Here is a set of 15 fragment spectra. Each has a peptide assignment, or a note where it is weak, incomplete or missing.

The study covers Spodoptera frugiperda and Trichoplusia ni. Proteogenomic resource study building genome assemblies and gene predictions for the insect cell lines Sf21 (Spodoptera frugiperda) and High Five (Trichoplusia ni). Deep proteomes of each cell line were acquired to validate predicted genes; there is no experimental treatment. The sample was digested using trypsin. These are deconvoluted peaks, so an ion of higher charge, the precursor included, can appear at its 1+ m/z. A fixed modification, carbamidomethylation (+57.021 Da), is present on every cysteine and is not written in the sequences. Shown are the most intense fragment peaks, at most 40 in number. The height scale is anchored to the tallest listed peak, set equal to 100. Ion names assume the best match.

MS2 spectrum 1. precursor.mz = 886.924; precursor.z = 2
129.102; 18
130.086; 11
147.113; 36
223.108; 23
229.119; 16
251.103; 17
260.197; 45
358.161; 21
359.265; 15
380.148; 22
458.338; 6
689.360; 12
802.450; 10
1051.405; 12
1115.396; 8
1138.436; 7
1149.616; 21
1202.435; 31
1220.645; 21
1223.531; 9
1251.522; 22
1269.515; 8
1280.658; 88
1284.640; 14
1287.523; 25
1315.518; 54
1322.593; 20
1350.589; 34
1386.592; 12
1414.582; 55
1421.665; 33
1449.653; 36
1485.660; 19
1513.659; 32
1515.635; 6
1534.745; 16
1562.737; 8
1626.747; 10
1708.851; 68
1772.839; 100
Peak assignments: 129.102 y1-H2O; 130.086 y1-NH3; 147.113 y1; 229.119 b2; 260.197 y2; 358.161 b3; 359.265 y3; 458.338 y4; 1051.405 b10-CH4SO; 1115.396 b10; 1138.436 b11-CH4SO; 1149.616 y11-CH4SO; 1202.435 b11; 1220.645 y12-CH4SO; 1251.522 b12-CH4SO; 1284.640 y12; 1287.523 a12; 1315.518 b12; 1350.589 b13-CH4SO; 1386.592 a13; 1414.582 b13; 1449.653 b14-CH4SO; 1485.660 a14; 1513.659 b14; 1562.737 b15-CH4SO; 1626.747 b15; 1772.839 precursor
Sequence: LDEMAAEM[+15.9949]ADSIVVLK, carrying a sodium ion in place of a proton (+21.982 Da) at an undetermined site
Confidence: high, 90%

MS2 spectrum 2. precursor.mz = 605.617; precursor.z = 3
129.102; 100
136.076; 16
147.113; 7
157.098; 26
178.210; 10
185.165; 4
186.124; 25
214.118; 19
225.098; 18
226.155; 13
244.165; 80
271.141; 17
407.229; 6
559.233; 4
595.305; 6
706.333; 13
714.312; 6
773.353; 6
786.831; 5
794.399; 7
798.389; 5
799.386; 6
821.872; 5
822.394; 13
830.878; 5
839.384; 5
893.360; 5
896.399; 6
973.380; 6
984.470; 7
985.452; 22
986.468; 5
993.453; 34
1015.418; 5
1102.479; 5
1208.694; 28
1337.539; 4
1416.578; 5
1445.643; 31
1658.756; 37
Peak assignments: 129.102 a2; 136.076 Y immonium; 147.113 y1; 157.098 b2; 186.124 internal-VN-CO; 214.118 internal-VN; 226.155 y2-H2O; 244.165 y2; 271.141 b3; 407.229 y3; 595.305 y5; 706.333 y6-H2O; 714.312 y13-H2O^2; 794.399 a8; 822.394 b8; 839.384 y7; 896.399 y8; 993.453 y9; 1445.643 y13; 1658.756 y15
Sequence: GVNVETISPGDESTYPK with a sodium ion in place of a proton (+21.982 Da); the site is not settled
Confidence: high, 90%

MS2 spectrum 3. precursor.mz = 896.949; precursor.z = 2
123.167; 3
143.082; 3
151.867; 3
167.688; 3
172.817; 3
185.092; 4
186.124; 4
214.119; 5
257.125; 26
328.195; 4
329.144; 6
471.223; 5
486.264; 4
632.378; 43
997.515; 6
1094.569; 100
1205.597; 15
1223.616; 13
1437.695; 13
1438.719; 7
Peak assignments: 143.082 b2; 186.124 internal-NV-CO; 214.119 internal-NV; 257.125 b3; 329.144 internal-NVD; 471.223 b5; 632.378 y6; 997.515 y8; 1094.569 y9; 1205.597 y10-H2O; 1223.616 y10; 1437.695 y12
Sequence: AANVDVEPYW[+15.9949]PGLFAK
Confidence: moderate, 70%

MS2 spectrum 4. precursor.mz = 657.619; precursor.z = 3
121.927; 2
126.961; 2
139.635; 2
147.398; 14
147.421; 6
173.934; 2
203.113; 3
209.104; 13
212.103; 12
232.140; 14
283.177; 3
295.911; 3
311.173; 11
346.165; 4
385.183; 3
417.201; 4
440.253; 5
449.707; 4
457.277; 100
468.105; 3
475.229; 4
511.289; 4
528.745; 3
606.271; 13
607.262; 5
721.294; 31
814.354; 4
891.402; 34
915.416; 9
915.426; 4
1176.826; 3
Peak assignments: 209.104 b2; 232.140 y2; 346.165 b3; 417.201 b4; 475.229 y4; 606.271 y5; 721.294 y6; 814.354 b8-H2O; 891.402 y8; 915.416 b9-H2O
Sequence: AHHAQGETTM[+15.9949]GLDMQN[+0.9840]GR
Confidence: high, 90%
Theoretical neutral mass: 1969.8371 Da
Residues the ladder does not order: A1-H2, Q5-M10, G11-L12, Q15-N16, G17-R18

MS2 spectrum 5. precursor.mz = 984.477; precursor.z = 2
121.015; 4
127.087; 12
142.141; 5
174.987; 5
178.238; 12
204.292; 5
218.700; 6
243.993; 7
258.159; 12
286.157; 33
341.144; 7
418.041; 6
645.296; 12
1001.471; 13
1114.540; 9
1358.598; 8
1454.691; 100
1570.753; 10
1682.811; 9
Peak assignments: 258.159 a2; 286.157 b2; 341.144 internal-PNE; 645.296 y6; 1001.471 y9; 1114.540 y10; 1454.691 y13; 1682.811 y15
Sequence: VWLDPNEINEIAN[-17.0265]TNSR
Confidence: very low, 20%
Other contenders: VWLDPNEINEIANTN[-17.0265]SR (very low, 15%)

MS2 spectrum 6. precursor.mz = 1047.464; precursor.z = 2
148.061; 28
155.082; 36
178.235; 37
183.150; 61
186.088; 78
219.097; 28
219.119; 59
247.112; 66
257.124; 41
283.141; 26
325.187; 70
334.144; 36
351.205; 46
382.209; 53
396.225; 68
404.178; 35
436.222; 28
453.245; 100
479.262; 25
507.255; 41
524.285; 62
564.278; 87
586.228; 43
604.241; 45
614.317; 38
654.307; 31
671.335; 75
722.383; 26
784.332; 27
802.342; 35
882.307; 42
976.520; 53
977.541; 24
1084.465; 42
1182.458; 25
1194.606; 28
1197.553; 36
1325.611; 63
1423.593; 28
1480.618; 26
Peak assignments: 148.061 y1; 155.082 internal-GP; 186.088 internal-NA; 219.097 y2; 219.119 a2; 247.112 b2; 257.124 internal-NAA; 283.141 internal-PNA; 325.187 internal-PIN; 334.144 b3; 382.209 internal-GPIN; 396.225 internal-PNAL; 404.178 y4; 524.285 internal-PNALQ; 604.241 b6-H3PO4; 614.317 y6; 654.307 y7-NH3; 671.335 y7; 802.342 b8-H3PO4; 882.307 b8-H2O; 1084.465 b11-H3PO4; 1182.458 b11; 1194.606 y12; 1197.553 b12-H3PO4; 1325.611 b13-H3PO4; 1423.593 b13; 1480.618 b14
Sequence: M[+15.9949]VSSNS[+79.9663]PTPNALQGPINAAE
Confidence: high, 85%
Other contenders: M[+15.9949]VSS[+79.9663]NSPTPNALQGPINAAE (very low, 5%)
Theoretical neutral mass: 2092.9137 Da
Protein match: Casein kinase II subunit alpha (LOC113496312, A0A7E5VSF8)
Protein positions: 369-388
Residues the ladder does not order: M1-V2, S4-T8, P9-A11, L12-Q13, P15-I16, N17-A18

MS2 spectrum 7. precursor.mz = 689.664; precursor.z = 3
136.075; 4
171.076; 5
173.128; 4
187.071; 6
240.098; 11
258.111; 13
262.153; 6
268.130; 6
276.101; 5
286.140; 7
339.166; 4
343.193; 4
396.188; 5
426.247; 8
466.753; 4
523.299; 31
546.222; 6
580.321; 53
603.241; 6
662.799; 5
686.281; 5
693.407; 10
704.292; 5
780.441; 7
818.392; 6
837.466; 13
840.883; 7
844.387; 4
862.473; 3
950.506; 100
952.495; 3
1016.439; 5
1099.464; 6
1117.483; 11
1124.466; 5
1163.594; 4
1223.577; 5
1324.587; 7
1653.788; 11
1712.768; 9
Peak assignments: 136.075 Y immonium; 171.076 internal-P[+15.9949]G; 187.071 b2; 240.098 internal-P[+15.9949]GS-H2O; 258.111 internal-P[+15.9949]GS; 262.153 y5^2; 268.130 b3-H2O; 286.140 b3; 339.166 b4-H2O; 396.188 b5-H2O; 426.247 y4; 466.753 y10-H2O^2; 523.299 y5; 546.222 internal-PP[+15.9949]GYD; 580.321 y6; 603.241 internal-PP[+15.9949]GYDG; 693.407 y7; 780.441 y8; 818.392 y17-H2O^2; 837.466 y9; 844.387 b9; 950.506 y10; 1016.439 b11; 1099.464 b12-H2O; 1117.483 b12; 1653.788 y17
Sequence: EGVAGPP[+15.9949]GYDGTP[+15.9949]GSLGPPGPR
Confidence: moderate, 65%

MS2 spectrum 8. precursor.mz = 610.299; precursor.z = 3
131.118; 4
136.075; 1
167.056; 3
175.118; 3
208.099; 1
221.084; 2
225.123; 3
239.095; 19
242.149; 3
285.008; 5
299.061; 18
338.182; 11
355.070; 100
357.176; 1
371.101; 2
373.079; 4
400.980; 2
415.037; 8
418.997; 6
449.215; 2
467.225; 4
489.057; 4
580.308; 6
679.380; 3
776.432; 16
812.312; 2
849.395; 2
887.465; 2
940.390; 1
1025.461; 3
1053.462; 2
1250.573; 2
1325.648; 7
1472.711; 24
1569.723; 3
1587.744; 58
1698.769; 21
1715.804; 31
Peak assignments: 136.075 Y immonium; 175.118 y1; 225.123 b2-NH3; 242.149 b2; 338.182 y2; 357.176 b3; 449.215 y3-H2O; 467.225 y3; 580.308 y4; 679.380 y5; 776.432 y6; 849.395 y14-H2O^2; 1025.461 a9; 1053.462 b9; 1325.648 y11; 1472.711 y12; 1569.723 y13-H2O; 1587.744 y13; 1698.769 y14-NH3; 1715.804 y14
Sequence: IQDFGVQNEPVLEYR, carrying a sodium ion in place of a proton (+21.982 Da) at an undetermined site
Confidence: high, 90%
Protein match: Multifunctional fusion protein (LOC113493698, A0A7E5VGP8)
Protein positions: 28-42

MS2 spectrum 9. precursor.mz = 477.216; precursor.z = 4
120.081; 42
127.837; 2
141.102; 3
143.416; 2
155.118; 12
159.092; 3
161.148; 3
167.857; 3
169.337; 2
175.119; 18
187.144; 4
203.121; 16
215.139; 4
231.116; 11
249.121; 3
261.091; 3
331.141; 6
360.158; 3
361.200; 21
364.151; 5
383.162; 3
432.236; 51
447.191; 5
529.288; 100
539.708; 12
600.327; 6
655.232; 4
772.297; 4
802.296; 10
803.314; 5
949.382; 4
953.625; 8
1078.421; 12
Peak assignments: -
Sequence: no reliable match

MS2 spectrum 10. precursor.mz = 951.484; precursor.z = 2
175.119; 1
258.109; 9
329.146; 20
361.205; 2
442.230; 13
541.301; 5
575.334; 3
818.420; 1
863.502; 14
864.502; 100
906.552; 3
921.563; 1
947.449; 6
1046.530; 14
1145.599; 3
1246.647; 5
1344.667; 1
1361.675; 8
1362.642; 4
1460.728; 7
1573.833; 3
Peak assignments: 175.119 y1; 258.109 b2; 329.146 b3; 361.205 y2; 442.230 b4; 541.301 b5; 575.334 y4; 818.420 y6; 947.449 y7; 1046.530 y8; 1145.599 y9; 1246.647 y10; 1361.675 y11; 1460.728 y12; 1573.833 y13
Sequence: [+43.0058]-DVALVDTVVEQDTLWR
Confidence: high, 85%
Theoretical neutral mass: 1900.9531 Da
Residues the ladder does not order: D1-V2, Q11-D12, T13-L14

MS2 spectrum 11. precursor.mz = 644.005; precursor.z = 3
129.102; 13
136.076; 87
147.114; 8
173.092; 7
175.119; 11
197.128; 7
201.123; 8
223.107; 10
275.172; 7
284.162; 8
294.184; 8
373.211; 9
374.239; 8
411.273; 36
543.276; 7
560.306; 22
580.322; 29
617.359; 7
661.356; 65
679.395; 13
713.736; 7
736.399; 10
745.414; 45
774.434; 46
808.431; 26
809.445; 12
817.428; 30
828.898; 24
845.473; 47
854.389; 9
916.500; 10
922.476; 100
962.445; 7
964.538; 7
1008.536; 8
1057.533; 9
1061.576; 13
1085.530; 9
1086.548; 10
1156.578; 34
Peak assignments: 129.102 y1-H2O; 136.076 Y immonium; 147.114 y1; 275.172 y2; 374.239 y3; 411.273 b3; 543.276 b9^2; 560.306 y5; 661.356 y6; 679.395 b6; 774.434 y7; 808.431 b7; 845.473 y8; 922.476 b8; 1008.536 y9; 1085.530 b9; 1156.578 b10
Sequence: [+27.9949]-LLRPGNENYAITDAVQK
Confidence: moderate, 80%

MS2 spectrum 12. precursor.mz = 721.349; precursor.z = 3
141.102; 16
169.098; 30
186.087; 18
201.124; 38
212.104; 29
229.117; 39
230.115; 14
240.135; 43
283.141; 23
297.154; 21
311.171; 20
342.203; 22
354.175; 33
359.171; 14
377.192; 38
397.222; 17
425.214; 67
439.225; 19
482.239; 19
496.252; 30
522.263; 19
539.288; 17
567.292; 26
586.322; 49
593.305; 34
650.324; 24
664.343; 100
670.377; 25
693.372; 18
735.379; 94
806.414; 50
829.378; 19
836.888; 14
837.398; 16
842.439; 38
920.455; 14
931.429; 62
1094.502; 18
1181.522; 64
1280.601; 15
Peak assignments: 212.104 b3-H2O; 230.115 b3; 359.171 b4-H2O; 377.192 y2; 836.888 y14^2; 931.429 y7; 1094.502 y8; 1181.522 y9; 1280.601 y10
Sequence: GATFLSPAHVSYPDQVDW[+15.9949]R
Confidence: low, 40%

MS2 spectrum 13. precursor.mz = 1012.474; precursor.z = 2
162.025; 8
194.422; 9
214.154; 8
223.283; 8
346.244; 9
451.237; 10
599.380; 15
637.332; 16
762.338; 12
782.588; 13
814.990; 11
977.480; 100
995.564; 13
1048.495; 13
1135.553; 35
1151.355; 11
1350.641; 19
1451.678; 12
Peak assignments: 451.237 y3; 637.332 y5; 977.480 y8; 1048.495 y9; 1135.553 y10; 1350.641 y12; 1451.678 y13
Sequence: IPGSSMTSQSAPQN[+0.9840]SVFER
Confidence: high, 85%
Theoretical neutral mass: 2022.9317 Da
Protein match: Uncharacterized protein LOC113498898 isoform X1 (LOC113498898, A0A7E5W2X2)
Protein positions: 202-220
Residues the ladder does not order: I1-M6, S8-Q9, P12-N14, S15-V16, F17-R19

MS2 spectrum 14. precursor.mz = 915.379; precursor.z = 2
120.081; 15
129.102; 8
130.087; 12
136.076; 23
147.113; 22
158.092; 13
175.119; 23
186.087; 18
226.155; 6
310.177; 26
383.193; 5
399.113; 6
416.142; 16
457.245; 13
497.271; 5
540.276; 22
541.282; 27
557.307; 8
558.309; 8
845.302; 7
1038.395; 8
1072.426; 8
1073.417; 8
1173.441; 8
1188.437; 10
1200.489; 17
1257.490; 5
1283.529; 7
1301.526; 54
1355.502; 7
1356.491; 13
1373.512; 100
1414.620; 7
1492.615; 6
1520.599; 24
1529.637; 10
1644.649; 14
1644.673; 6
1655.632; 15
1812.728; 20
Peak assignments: 120.081 F immonium; 129.102 y1-H2O; 130.087 y1-NH3; 136.076 Y immonium; 147.113 y1; 158.092 a2; 186.087 b2; 310.177 y2; 399.113 b4-NH3; 416.142 b4; 457.245 y3; 1072.426 y8; 1200.489 y9; 1283.529 y10-H2O; 1301.526 y10; 1355.502 b12-H2O; 1356.491 b12-NH3; 1373.512 b12; 1414.620 y11; 1529.637 y12; 1644.673 y13
Sequence: NADDITQEEYGDFYK and a sodium ion in place of a proton (+21.982 Da), position not fixed by the fragments
Confidence: high, 90%

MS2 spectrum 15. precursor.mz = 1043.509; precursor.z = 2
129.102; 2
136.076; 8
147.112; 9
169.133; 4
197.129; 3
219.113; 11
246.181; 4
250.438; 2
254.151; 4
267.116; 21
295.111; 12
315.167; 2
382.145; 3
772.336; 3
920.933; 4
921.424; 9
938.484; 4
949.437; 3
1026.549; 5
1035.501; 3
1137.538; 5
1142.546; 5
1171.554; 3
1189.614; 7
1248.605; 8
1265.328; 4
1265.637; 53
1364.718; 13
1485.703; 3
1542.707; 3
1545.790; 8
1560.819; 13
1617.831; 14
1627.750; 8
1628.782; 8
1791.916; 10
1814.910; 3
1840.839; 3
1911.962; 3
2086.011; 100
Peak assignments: 129.102 y1-H2O; 136.076 Y immonium; 147.112 y1; 169.133 internal-PV-CO; 197.129 internal-PV; 246.181 y2; 254.151 internal-GPV; 267.116 a2; 295.111 b2; 382.145 b3; 938.484 y8; 1248.605 y11-NH3; 1265.637 y11; 1364.718 y12; 1560.819 y14; 1617.831 y15; 1791.916 y17; 1840.839 b17; 2086.011 precursor
Sequence: YMSSGPVVPMVWEGLNAVK plus a sodium ion in place of a proton (+21.982 Da), site not determined
Confidence: high, 90%